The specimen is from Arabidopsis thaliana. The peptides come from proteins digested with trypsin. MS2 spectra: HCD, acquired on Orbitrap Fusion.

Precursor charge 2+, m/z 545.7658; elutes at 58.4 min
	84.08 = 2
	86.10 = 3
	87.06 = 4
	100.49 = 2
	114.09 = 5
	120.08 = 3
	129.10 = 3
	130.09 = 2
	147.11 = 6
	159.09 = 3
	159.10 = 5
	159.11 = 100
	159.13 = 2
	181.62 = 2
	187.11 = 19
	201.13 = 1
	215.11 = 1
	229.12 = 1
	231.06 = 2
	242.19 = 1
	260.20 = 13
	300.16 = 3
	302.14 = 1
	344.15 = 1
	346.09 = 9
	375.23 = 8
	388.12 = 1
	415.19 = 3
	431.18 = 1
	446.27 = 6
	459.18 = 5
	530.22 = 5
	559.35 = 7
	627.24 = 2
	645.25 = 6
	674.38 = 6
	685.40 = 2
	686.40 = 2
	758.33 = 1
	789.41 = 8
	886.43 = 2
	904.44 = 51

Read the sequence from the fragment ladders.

Given a precursor m/z of 545.7658 and a charge of 2+, the neutral mass equals 1089.517 Da.

y-ion series, C-terminus onward, starting at 19.018 (water plus a proton):
y1 147.11: +128.09 = K
y2 260.20: +113.09 = L/I
y3 375.23: +115.03 = D
y4 446.27: +71.04 = A
y5 559.35: +113.08 = L/I
y6 674.38: +115.03 = D
y7 789.41: +115.03 = D
y8 904.44: +115.03 = D
From: last y ion; to: whole peptide (MH+); difference: 186.08 = a gap consistent with W, or S + V

b series, N-terminal end first, starting from the mass of a proton (1.007):
b2 187.11: +186.10 = a gap consistent with S + V
b3 302.14: +115.03 = D

Partial sequence: <186.10>DDDLADLK. Read L as L or I.

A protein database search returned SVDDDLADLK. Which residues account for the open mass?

186.10 = SV (calculated 186.100)
Calculated mass 1089.519 Da; observed 1089.517 Da.

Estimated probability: 0.99
Peak assignments: 84.08 (imm(K-NH3)) | 86.10 (imm(L/I)) | 129.10 (y1-H2O) | 130.09 (y1-NH3) | 147.11 (y1) | 159.11 (a2) | 187.11 (b2) | 201.13 (internal DL-CO) | 215.11 (internal VD) | 229.12 (internal DL) | 231.06 (internal DD) | 242.19 (y2-H2O) | 260.20 (y2) | 300.16 (internal DLA) | 302.14 (b3) | 344.15 (internal DDL) | 346.09 (internal DDD) | 375.23 (y3) | 415.19 (internal DDLA) | 446.27 (y4) | 459.18 (internal DDDL) | 559.35 (y5) | 674.38 (y6) | 789.41 (y7) | 886.43 (y8-H2O) | 904.44 (y8)